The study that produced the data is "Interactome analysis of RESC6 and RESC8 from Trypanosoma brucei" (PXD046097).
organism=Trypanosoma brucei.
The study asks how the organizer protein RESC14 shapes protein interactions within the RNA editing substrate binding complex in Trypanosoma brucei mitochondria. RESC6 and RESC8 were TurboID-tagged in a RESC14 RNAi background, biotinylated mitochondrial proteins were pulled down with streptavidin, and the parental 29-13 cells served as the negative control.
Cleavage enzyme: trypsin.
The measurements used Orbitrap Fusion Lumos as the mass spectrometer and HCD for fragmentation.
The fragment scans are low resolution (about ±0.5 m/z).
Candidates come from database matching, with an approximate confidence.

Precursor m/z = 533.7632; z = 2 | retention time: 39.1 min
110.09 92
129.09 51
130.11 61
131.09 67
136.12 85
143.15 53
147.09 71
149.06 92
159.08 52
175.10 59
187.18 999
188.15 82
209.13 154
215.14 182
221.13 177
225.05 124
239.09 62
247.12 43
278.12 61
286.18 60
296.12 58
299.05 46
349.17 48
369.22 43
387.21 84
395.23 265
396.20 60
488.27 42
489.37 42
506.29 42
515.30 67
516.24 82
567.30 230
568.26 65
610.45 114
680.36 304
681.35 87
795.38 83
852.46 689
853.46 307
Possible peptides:
1. TLGDIGDYGR | confident
Modifications: none; Chemical formula: C45H71N13O17; Theoretical neutral mass: 1065.5091 Da; Explained intensity: 66%; Bond coverage: 6 of 9; Protein: Mitochondrial intermediate peptidase, putative (Tb10.6k15.0490, Q389Z4); Protein positions: 561-570; Protein's organism: Trypanosoma brucei; Measured neutral mass: 1065.512 Da; Order taken from the database: T1-L2, G6-D7, Y8-G9
Ion assignments: 175.10 y1 | 395.23 y3 | 567.30 y5 | 680.36 y6 | 795.38 y7 | 852.46 y8 | 215.14 b2 | 387.21 b4 | 369.22 b4-H2O | 187.18 a2 | 136.12 immonium Y | 396.20 y3 iso1 | 568.26 y5 iso1 | 681.35 y6 iso1 | 853.46 y8 iso1